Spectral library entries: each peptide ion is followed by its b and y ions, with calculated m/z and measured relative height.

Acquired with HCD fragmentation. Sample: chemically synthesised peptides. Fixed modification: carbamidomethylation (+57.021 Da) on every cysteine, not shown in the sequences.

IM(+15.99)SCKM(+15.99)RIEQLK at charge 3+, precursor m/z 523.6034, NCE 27
147.113 <12%> "y1"
260.197 <2%> "y2"
261.127 <13%> "b2"
388.255 <2%> "y3"
467.263 <3%> "y7^2"
470.214 <1%> "b7^2"
517.298 <1%> "y4"
526.756 <1%> "b8^2"
531.310 <2%> "y8^2"
591.277 <4%> "b9^2"
611.326 <5%> "y9^2"
630.382 <1%> "y5"
654.842 <100%> "y10^2"
711.849 <16%> "b11^2"
728.359 <39%> "y11^2"

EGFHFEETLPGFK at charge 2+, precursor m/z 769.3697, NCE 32
147.113 <13%> "y1"
187.071 <3%> "b2"
294.181 <13%> "y2"
334.140 <1%> "b3"
351.203 <11%> "y3"
448.255 <100%> "y4"
471.199 <15%> "b4"
489.204 <2%> "b8^2"
561.340 <5%> "y5"
602.803 <28%> "y10^2"
618.267 <10%> "b5"
662.387 <5%> "y6"
676.338 <3%> "y11^2"
704.848 <4%> "y12^2"
747.310 <6%> "b6"
791.430 <7%> "y7"
876.352 <6%> "b7"
920.472 <16%> "y8"
977.400 <9%> "b8"
1067.541 <23%> "y9"
1090.484 <9%> "b9"
1204.600 <3%> "y10"
1244.558 <3%> "b11"
1391.627 <1%> "b12"

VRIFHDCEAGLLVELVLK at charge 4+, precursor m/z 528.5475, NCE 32
147.113 <8%> "y1"
256.177 <1%> "b2"
260.197 <15%> "y2"
350.734 <3%> "y6^2"
359.265 <5%> "y3"
384.711 <2%> "b6^2"
407.276 <1%> "y7^2"
464.727 <7%> "b7^2"
471.243 <2%> "b12^3"
472.349 <11%> "y4"
516.329 <2%> "b4"
529.248 <29%> "b8^2"
564.766 <16%> "b9^2"
593.277 <100%> "b10^2"
601.392 <31%> "y5"
649.819 <45%> "b11^2"
653.388 <3%> "b5"
672.384 <1%> "y12^2"
700.460 <28%> "y6"
706.361 <11%> "b12^2"
755.895 <2%> "b13^2"
768.415 <4%> "b6"
813.544 <6%> "y7"
820.417 <2%> "b14^2"
1185.547 <5%> "b10"
1298.631 <2%> "b11"

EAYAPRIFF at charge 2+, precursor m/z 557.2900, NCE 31
166.086 <12%> "y1"
201.087 <12%> "b2"
313.155 <4%> "y2"
340.200 <7%> "y5^2"
364.150 <5%> "b3"
435.187 <1%> "b4"
582.340 <4%> "y4"
679.393 <100%> "y5"
688.341 <1%> "b6"
750.430 <34%> "y6"
801.425 <1%> "b7"
913.493 <30%> "y7"
948.494 <2%> "b8"
984.530 <2%> "y8"

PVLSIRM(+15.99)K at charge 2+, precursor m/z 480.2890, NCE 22
147.113 <38%> "y1"
197.128 <58%> "b2"
310.213 <16%> "b3"
382.228 <29%> "y6^2"
650.365 <41%> "y5"
666.430 <9%> "b6"
763.449 <100%> "y6"
862.518 <11%> "y7"

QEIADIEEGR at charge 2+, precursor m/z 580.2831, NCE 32
175.119 <6%> "y1"
232.140 <21%> "y2"
258.108 <28%> "b2"
302.158 <2%> "y5^2"
359.672 <1%> "y6^2"
361.183 <18%> "y3"
371.193 <9%> "b3"
442.230 <1%> "b4"
451.733 <1%> "y8^2"
490.226 <38%> "y4"
557.257 <1%> "b5"
603.310 <62%> "y5"
718.337 <72%> "y6"
789.374 <100%> "y7"
902.458 <70%> "y8"
1031.500 <9%> "y9"

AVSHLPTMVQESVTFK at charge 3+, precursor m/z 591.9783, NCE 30
147.113 <15%> "y1"
171.113 <5%> "b2"
294.181 <19%> "y2"
353.698 <2%> "b7^2"
395.229 <29%> "y3"
419.218 <2%> "b8^2"
419.719 <8%> "y7^2"
468.752 <2%> "b9^2"
469.253 <5%> "y8^2"
494.297 <11%> "y4"
508.288 <71%> "b5"
581.329 <39%> "y5"
597.303 <2%> "b11^2"
706.388 <34%> "b7"
710.372 <66%> "y6"
802.411 <2%> "y14^2"
837.429 <63%> "b8"
838.430 <100%> "y7"
936.497 <19%> "b9"
937.499 <28%> "y8"
1266.640 <2%> "y11"

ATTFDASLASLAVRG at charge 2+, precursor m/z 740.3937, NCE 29
173.092 <11%> "b2"
232.140 <16%> "y2"
274.140 <7%> "b3"
331.209 <13%> "y3"
402.246 <31%> "y4"
515.330 <17%> "y5"
536.235 <10%> "b5"
602.362 <62%> "y6"
603.828 <2%> "y12^2"
607.272 <5%> "b6"
654.351 <2%> "y13^2"
673.399 <100%> "y7"
694.304 <4%> "b7"
786.483 <49%> "y8"
807.388 <3%> "b8"
873.515 <90%> "y9"
878.425 <1%> "b9"
944.552 <57%> "y10"
1059.579 <81%> "y11"
1206.648 <36%> "y12"
1307.695 <16%> "y13"

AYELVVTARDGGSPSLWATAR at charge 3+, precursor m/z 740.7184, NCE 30
175.119 <14%> "y1"
235.108 <33%> "b2"
364.150 <37%> "b3"
418.241 <5%> "y4"
451.248 <9%> "y8^2"
477.234 <19%> "b4"
576.303 <6%> "b5"
604.320 <12%> "y5"
609.299 <15%> "y12^2"
717.404 <4%> "y6"
722.868 <17%> "y14^2"
773.392 <46%> "y15^2"
804.436 <5%> "y7"
822.926 <100%> "y16^2"
872.460 <80%> "y17^2"
901.489 <13%> "y8"
929.003 <48%> "y18^2"
993.524 <36%> "y19^2"
1319.659 <7%> "b13"